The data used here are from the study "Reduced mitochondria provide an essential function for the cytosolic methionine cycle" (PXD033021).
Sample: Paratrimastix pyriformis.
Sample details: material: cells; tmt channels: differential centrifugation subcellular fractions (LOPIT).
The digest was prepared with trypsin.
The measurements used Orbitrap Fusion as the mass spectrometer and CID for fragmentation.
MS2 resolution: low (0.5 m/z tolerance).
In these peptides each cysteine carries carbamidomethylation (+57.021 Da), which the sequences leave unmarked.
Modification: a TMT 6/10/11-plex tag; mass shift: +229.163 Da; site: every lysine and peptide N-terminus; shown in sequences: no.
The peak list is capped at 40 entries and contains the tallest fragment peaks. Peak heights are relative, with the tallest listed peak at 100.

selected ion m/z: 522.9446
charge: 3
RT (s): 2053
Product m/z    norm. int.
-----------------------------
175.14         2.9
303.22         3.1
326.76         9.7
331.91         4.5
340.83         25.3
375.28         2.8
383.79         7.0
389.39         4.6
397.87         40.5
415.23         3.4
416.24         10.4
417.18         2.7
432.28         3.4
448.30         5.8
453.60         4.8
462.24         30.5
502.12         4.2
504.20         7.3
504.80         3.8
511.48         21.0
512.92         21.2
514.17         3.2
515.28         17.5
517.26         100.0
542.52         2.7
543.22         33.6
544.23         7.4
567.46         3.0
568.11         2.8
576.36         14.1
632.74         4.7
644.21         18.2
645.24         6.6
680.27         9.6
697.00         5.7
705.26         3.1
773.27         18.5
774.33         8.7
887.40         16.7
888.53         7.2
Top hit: NAQHNEEVLQR
Estimated confidence: almost certain
Modified residues: only the fixed ones
Molecular formula: C62[13C]4H108N21[15N]O22
Calculated monoisotopic mass: 1565.8113 Da
Explained intensity: 81%
From protein: Sperm microtubule inner protein 1 C-terminal domain-containing protein (PAPYR_3992, A0ABQ8UL44)
Neutral mass: 1565.812 Da
Ion assignments: parent-H2O^3 517.26 | b5^2 397.87 | b3 543.22 | b6^2 462.24 | b4^2 340.83 | y8^2 512.92 | y6 773.27 | y5 644.21 | y4 515.28 | y7 887.40 | b8^2 576.36 | y3 416.24 | b4 680.27 | y6 13C 774.33 | b3 13C 544.23 | y7 13C 888.53 | y5 13C 645.24 | b10^2 697.00 | b9^2 632.74 | b2 415.23 | y2 303.22 | y1 175.14 | y3 13C 417.18